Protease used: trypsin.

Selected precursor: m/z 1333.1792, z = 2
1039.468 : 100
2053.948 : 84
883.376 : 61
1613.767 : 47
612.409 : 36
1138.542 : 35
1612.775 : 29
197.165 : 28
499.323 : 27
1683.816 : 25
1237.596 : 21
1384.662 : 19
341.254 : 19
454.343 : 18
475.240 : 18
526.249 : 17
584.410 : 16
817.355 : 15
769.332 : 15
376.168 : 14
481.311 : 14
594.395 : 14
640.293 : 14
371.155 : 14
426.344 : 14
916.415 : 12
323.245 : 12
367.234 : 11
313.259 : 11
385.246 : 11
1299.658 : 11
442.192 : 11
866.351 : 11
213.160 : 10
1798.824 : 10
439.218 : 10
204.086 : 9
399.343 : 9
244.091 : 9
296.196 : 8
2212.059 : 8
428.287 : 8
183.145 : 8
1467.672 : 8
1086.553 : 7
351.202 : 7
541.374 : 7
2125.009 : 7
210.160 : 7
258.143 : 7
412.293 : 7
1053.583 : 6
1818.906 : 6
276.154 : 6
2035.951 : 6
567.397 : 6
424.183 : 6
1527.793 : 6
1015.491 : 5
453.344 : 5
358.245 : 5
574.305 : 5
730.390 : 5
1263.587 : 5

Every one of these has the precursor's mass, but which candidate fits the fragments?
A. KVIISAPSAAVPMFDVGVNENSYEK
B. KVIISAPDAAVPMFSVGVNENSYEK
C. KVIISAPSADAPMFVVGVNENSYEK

C
Compare the matched b and y ions: 16 for A, 15 for B and 21 for C.

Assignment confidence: 99%
Labelled peaks: 276.15 = y(2), 439.22 = y(3), 526.25 = y(4), 640.29 = y(5), 769.33 = y(6), 883.38 = y(7), 1039.47 = y(9), 1138.54 = y(10), 1237.60 = y(11), 1384.66 = y(12), 1612.78 = y(14), 1683.82 = y(15), 1798.82 = y(16), 2053.95 = y(19), 2125.01 = y(20), 2212.06 = y(21), 341.25 = b(3), 454.34 = b(4), 541.37 = b(5), 612.41 = b(6), 1053.58 = b(11), 258.14 = y(2)-H2O, 866.35 = y(7)-NH3, 2035.95 = y(19)-H2O, 210.16 = b(2)-H2O, 323.25 = b(3)-H2O, 594.40 = b(6)-H2O, 313.26 = a(3), 426.34 = a(4), 584.41 = a(6), 213.16 = int VI, 244.09 = int NE, 371.16 = int PSAD, 376.17 = int PMF, 385.25 = int IISA, 442.19 = int PSADA, 475.24 = int PMFV, 574.31 = int PMFVV, 1613.77 = y(14) isotope